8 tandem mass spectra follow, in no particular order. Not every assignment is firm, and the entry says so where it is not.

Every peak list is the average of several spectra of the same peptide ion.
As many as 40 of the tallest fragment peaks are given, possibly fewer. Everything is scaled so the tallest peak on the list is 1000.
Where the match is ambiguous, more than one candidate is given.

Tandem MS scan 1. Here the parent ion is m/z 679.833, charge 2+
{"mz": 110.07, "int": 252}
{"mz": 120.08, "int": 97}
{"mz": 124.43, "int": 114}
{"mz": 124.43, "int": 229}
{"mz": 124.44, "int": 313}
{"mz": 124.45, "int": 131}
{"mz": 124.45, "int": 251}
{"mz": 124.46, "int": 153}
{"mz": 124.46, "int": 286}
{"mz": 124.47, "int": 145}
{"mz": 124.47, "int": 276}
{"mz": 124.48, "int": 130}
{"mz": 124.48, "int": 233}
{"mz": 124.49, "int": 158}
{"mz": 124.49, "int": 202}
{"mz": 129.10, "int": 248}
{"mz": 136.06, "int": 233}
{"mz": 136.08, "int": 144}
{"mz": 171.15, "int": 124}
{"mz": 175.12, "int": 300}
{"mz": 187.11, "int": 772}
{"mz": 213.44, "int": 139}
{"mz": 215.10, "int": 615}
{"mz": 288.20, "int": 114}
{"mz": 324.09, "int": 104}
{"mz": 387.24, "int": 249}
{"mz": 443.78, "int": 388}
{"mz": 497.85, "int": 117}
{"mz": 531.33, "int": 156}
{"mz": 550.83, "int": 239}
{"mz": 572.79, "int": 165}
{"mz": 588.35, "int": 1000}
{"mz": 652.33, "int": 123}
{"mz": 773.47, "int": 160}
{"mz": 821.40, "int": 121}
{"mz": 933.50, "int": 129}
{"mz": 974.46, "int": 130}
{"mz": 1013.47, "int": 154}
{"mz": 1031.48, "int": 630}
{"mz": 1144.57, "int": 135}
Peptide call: N(deam)VLGSYGYSEIR
ID confidence: 0.90
Alternatives: nothing close
Calculated monoisotopic mass: 1357.6514 Da
Protein: Histidine--tRNA ligase (hisS, P60906)
Taxon: Escherichia coli
Peak assignments: [(136.08, "imm. Y"), (175.12, "y1"), (187.11, "a2"), (215.10, "b2"), (288.20, "y2"), (572.79, "y10^2"), (974.46, "y8"), (1013.47, "y9-18"), (1031.48, "y9"), (1144.57, "y10")]

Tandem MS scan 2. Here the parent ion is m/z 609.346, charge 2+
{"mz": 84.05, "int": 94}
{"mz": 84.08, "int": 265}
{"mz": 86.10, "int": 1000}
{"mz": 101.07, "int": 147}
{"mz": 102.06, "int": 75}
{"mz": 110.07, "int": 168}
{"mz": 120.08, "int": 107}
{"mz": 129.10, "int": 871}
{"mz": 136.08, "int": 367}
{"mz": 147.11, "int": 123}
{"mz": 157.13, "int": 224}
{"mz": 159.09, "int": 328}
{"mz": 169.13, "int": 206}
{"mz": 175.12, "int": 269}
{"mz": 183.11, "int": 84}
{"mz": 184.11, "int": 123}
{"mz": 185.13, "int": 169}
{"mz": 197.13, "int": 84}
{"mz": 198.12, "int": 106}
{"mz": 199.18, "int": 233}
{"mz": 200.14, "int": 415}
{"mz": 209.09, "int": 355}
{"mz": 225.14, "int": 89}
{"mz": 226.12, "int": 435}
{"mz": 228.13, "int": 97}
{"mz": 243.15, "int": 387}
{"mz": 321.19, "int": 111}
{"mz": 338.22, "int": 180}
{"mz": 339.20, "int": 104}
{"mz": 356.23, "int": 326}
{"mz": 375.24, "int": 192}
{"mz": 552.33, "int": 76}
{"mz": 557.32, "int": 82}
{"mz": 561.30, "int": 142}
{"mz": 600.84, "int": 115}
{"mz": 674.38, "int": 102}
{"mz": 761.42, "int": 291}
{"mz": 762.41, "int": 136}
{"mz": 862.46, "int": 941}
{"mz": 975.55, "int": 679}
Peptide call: NKLTSLADLSR
ID confidence: 0.99
Alternatives: nothing close
Calculated monoisotopic mass: 1216.6776 Da
Protein: Glycine betaine-binding protein YehZ (yehZ, P33362)
Taxon: Escherichia coli
Peak assignments: [(84.08, "imm. K-17"), (86.10, "imm. L/I"), (157.13, "int(LA-28)"), (175.12, "y1"), (185.13, "int(LA)"), (225.14, "b2-18"), (226.12, "b2-17"), (243.15, "b2"), (338.22, "b3-18"), (339.20, "b3-17"), (356.23, "b3"), (375.24, "y3"), (552.33, "y10^2"), (561.30, "y5"), (600.84, "precursor-17^2"), (674.38, "y6"), (761.42, "y7"), (762.41, "y7 13C"), (862.46, "y8"), (975.55, "y9")]

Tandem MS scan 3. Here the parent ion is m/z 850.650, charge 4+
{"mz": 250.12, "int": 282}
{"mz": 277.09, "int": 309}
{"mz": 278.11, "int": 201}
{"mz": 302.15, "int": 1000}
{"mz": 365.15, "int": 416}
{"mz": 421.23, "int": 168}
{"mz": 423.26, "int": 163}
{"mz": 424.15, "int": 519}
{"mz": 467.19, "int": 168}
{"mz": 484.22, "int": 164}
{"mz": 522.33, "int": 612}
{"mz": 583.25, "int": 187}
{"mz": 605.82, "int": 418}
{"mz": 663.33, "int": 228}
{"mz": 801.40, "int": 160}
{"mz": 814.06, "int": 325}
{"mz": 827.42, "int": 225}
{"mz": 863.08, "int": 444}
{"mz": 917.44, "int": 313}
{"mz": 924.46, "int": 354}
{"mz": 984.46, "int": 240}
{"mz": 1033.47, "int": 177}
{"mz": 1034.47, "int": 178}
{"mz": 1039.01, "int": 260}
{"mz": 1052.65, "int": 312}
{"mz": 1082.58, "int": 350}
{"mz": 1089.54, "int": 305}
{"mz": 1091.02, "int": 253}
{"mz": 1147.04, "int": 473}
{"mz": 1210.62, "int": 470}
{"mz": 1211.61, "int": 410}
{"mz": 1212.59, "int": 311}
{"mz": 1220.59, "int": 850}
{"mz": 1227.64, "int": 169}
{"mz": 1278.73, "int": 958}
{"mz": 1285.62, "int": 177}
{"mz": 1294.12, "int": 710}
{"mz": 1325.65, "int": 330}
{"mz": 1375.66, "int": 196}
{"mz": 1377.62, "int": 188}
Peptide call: MVAFSNYFFDTTQGHSQIN(deam)GC(cam)TVRN(deam)VYIK
ID confidence: 0.99
Alternatives: nothing close
Calculated monoisotopic mass: 3398.5700 Da
Protein: Tryptophanase (tnaA, P0A853)
Taxon: Escherichia coli
Peak assignments: [(250.12, "int(NY-28)"), (278.11, "int(NY)"), (302.15, "b3"), (365.15, "int(SNY)"), (423.26, "y3"), (522.33, "y4"), (605.82, "y10^2"), (663.33, "y11^2"), (814.06, "y21^3"), (827.42, "y14^2"), (863.08, "y22^3"), (917.44, "y23^3"), (924.46, "y16^2"), (984.46, "y25^3"), (1039.01, "y18^2"), (1089.54, "y19^2"), (1147.04, "y20^2"), (1210.62, "y10"), (1211.61, "y10 13C"), (1220.59, "y21^2"), (1285.62, "y22-17^2"), (1294.12, "y22^2"), (1325.65, "y11"), (1375.66, "y23^2")]

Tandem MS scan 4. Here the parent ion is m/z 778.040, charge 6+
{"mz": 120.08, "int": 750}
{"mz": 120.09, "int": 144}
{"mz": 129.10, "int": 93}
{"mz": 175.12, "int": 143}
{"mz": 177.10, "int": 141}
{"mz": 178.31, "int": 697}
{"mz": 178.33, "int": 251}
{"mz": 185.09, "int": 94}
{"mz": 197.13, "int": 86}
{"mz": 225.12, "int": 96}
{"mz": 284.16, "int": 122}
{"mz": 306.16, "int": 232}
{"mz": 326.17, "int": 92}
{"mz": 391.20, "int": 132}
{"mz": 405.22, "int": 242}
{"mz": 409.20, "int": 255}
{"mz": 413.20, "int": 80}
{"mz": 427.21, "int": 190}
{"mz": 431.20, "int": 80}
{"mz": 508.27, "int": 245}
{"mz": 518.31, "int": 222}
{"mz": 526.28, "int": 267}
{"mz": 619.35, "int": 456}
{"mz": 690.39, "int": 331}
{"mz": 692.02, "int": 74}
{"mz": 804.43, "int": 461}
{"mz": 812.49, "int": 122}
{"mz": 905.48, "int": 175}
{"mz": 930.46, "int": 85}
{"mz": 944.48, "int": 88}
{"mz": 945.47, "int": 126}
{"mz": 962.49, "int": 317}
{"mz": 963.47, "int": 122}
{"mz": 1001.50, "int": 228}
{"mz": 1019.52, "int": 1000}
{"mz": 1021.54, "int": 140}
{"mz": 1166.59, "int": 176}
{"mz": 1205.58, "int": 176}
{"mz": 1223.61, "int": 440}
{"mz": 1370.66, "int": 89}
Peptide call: NIEELDEQAAGLN(deam)IVTETTDRELTTVM(ox)SN(deam)SFGFGGTNATLVMR
ID confidence: 0.60
Alternatives: N(deam)IEELDEQAAGLN(deam)IVTETTDRELTTVM(ox)SNSFGFGGTNATLVMR (prob. 0.15); N(deam)IEELDEQAAGLNIVTETTDRELTTVM(ox)SN(deam)SFGFGGTNATLVMR (prob. 0.10)
Protein: 3-oxoacyl-[acyl-carrier-protein] synthase 1 (fabB, P0A953)
Taxon: Escherichia coli
Peak assignments under the best match: [(120.08, "imm. F"), (175.12, "y1"), (306.16, "y2"), (405.22, "y3"), (431.20, "int(VTET)"), (518.31, "y4"), (619.35, "y5"), (690.39, "y6"), (804.43, "y7"), (905.48, "y8"), (944.48, "y9-18"), (945.47, "y9-17"), (962.49, "y9"), (1001.50, "y10-18"), (1019.52, "y10"), (1166.59, "y11"), (1223.61, "y12"), (1370.66, "y13")]

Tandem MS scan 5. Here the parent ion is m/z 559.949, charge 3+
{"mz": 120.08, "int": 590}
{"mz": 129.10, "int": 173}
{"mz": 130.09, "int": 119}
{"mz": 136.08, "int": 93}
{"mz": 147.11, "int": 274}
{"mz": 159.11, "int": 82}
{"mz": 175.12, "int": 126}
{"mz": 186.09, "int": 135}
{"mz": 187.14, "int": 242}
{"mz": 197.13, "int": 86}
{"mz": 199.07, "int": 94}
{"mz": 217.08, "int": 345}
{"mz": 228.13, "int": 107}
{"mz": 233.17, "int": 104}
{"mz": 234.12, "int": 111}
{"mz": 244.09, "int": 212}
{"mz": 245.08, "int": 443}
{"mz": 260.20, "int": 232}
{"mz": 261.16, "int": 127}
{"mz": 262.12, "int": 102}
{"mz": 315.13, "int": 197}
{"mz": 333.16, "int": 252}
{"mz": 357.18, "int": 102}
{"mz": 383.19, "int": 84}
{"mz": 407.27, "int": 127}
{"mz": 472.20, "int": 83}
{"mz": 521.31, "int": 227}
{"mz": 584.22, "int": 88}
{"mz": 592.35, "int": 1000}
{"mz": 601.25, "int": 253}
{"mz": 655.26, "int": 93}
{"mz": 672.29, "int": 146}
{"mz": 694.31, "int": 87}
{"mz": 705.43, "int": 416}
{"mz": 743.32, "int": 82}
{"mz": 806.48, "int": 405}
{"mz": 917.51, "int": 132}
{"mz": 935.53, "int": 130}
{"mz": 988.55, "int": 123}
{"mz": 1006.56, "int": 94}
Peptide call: NELN(deam)EAAETLANFLK
ID confidence: 0.80
Alternatives: N(deam)ELNEAAETLANFLK (prob. 0.20)
Protein: Phosphoheptose isomerase (gmhA, P63224)
Taxon: Escherichia coli
Peak assignments under the best match: [(120.08, "imm. F"), (129.10, "y1-18"), (130.09, "y1-17"), (147.11, "y1"), (186.09, "int(AN)"), (217.08, "int(N(deam)E-28)"), (234.12, "int(NF-28)"), (244.09, "b2"), (245.08, "int(N(deam)E)"), (260.20, "y2"), (261.16, "y4^2"), (262.12, "int(NF)"), (333.16, "int(ANF)"), (357.18, "b3"), (407.27, "y3"), (472.20, "b4"), (521.31, "y4"), (584.22, "b5-17"), (592.35, "y5"), (601.25, "b5"), (655.26, "b6-17"), (672.29, "b6"), (705.43, "y6"), (743.32, "b7"), (806.48, "y7"), (917.51, "y8-18"), (935.53, "y8"), (988.55, "y9-18"), (1006.56, "y9")]

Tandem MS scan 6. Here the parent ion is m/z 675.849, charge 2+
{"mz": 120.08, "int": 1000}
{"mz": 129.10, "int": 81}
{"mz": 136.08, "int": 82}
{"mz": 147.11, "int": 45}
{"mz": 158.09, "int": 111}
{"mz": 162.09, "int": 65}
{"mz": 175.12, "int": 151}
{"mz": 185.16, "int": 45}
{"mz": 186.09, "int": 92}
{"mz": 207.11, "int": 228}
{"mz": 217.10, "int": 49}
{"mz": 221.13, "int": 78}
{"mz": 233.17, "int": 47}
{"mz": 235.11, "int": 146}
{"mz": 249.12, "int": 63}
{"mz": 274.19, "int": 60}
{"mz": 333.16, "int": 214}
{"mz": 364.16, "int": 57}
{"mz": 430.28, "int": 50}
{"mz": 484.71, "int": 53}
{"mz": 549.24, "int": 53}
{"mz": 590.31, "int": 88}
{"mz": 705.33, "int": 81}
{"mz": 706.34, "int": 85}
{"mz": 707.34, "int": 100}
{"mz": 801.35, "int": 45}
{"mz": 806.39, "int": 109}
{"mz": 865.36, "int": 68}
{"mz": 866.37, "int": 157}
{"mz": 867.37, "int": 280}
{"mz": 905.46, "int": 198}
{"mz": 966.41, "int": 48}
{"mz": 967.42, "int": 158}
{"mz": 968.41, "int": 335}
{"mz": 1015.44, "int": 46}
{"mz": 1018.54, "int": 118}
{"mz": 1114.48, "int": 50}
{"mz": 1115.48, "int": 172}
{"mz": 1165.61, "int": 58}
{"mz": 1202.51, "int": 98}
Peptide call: NAFIVSNELSEK
ID confidence: 0.90
Alternatives: nothing close
Calculated monoisotopic mass: 1349.6827 Da
Peak assignments: [(120.08, "imm. F"), (129.10, "y1-18"), (147.11, "y1"), (158.09, "a2"), (186.09, "b2"), (333.16, "b3"), (806.39, "y7"), (905.46, "y8"), (1018.54, "y9"), (1165.61, "y10")]

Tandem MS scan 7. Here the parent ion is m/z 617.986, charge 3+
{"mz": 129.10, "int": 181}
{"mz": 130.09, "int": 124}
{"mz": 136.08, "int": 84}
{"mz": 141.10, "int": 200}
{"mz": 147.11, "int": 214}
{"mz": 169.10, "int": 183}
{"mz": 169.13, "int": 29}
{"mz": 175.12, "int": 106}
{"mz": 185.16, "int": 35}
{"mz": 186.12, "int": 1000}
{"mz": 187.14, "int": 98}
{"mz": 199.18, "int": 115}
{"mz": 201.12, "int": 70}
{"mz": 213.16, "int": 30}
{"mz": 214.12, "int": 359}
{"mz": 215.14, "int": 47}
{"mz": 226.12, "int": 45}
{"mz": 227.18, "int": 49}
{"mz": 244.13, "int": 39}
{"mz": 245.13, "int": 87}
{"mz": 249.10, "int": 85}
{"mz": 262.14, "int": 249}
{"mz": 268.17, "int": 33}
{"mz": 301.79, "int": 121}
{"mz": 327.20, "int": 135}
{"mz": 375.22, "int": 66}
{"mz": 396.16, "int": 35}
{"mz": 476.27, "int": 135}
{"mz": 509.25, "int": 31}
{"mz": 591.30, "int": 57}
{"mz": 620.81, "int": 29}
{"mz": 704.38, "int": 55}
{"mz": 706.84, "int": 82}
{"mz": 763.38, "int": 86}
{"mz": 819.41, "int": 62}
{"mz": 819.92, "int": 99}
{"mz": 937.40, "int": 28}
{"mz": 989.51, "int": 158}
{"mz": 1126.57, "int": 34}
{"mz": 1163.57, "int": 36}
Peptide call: NVLLGDNHGLDIDTLDK
ID confidence: 0.99
Alternatives: nothing close
Calculated monoisotopic mass: 1850.9374 Da
Protein: Glycine dehydrogenase (decarboxylating) (gcvP, P33195)
Taxon: Escherichia coli
Peak assignments: [(129.10, "y1-18"), (130.09, "y1-17"), (147.11, "y1"), (185.16, "int(VL-28)"), (186.12, "a2"), (187.14, "int(TL-28)"), (199.18, "int(LL-28)"), (213.16, "int(VL)"), (214.12, "b2"), (215.14, "int(TL)"), (227.18, "int(LL)"), (244.13, "y2-18"), (262.14, "y2"), (327.20, "b3"), (375.22, "y3"), (476.27, "y4"), (509.25, "y14^3"), (591.30, "y5"), (620.81, "y11^2"), (704.38, "y6"), (706.84, "y13^2"), (763.38, "y14^2"), (819.41, "y7"), (819.92, "y15^2"), (989.51, "y9"), (1126.57, "y10")]

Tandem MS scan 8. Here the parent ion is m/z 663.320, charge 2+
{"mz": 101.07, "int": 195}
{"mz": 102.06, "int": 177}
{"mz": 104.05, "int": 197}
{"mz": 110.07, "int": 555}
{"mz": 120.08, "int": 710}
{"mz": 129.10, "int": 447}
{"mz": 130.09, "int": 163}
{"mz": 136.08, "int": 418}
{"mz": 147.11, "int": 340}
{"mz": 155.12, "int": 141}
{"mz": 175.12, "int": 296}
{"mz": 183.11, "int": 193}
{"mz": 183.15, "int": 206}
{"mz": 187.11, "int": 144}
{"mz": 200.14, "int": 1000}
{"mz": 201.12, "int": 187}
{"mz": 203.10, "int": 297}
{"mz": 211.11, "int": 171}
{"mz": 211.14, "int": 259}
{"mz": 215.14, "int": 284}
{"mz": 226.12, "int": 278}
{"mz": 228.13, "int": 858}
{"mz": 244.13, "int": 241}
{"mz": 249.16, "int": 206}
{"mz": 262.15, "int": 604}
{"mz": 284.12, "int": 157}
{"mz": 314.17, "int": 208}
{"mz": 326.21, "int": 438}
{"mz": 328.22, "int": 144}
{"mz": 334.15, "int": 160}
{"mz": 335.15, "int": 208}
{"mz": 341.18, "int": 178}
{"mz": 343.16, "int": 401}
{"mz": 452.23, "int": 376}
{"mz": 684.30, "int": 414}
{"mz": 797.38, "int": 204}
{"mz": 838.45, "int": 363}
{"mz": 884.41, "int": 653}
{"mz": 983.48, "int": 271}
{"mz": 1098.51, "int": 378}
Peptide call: NLDVSLGSYDSR
ID confidence: 0.99
Alternatives: nothing close
Calculated monoisotopic mass: 1324.6259 Da
Peak assignments: [(136.08, "imm. Y"), (175.12, "y1"), (183.11, "int(SL-18)"), (187.11, "int(VS)"), (200.14, "a2"), (201.12, "int(SL)"), (211.11, "b2-17"), (228.13, "b2"), (262.15, "y2"), (343.16, "b3"), (684.30, "y6"), (797.38, "y7"), (884.41, "y8"), (983.48, "y9"), (1098.51, "y10")]

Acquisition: The sample comes from Escherichia coli. Fragmentation: HCD.